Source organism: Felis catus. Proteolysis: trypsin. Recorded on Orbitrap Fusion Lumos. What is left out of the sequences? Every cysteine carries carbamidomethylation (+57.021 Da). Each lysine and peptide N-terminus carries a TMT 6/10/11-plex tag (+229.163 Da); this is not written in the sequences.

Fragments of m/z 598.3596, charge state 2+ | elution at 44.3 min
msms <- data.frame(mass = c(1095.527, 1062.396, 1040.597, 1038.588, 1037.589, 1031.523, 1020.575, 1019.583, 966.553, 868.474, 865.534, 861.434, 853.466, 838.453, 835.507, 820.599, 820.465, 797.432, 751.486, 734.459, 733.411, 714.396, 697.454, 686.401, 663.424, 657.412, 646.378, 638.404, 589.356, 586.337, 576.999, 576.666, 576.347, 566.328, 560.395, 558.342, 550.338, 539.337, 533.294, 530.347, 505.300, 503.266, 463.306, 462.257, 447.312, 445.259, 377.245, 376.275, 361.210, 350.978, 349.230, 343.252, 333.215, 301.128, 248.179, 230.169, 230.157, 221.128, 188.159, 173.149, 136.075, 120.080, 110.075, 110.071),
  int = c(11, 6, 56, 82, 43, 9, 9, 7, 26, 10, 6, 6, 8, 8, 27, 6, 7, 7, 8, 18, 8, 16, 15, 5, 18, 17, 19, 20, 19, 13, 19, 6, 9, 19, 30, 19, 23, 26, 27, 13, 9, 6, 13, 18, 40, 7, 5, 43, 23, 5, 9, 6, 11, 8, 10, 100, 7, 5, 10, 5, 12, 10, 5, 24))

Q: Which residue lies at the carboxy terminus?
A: K = lysine.

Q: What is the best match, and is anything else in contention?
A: MTALSSK
ID confidence: firm

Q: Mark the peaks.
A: 230.169 = tag ion; 376.275 = y1; 835.507 = y6; 533.294 = b3; 361.210 = b1; 550.338 = y3; 589.356 = prec-H2O(2+); 646.378 = b4; 663.424 = y4; 462.257 = b2; 734.459 = y5; 463.306 = y2; 333.215 = a1; 505.300 = a3; 733.411 = b5

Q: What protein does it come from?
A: T-complex protein 1 subunit eta (CCT7, A0ABI7X8I1), residues 160 to 166.

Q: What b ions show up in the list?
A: b1, b2, b3, b4 and b5.

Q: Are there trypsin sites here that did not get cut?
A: It has none.

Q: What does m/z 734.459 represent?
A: m/z: 734.459 | Ion: y5 | Description: the last 5 residues (ALSSK), charge 1+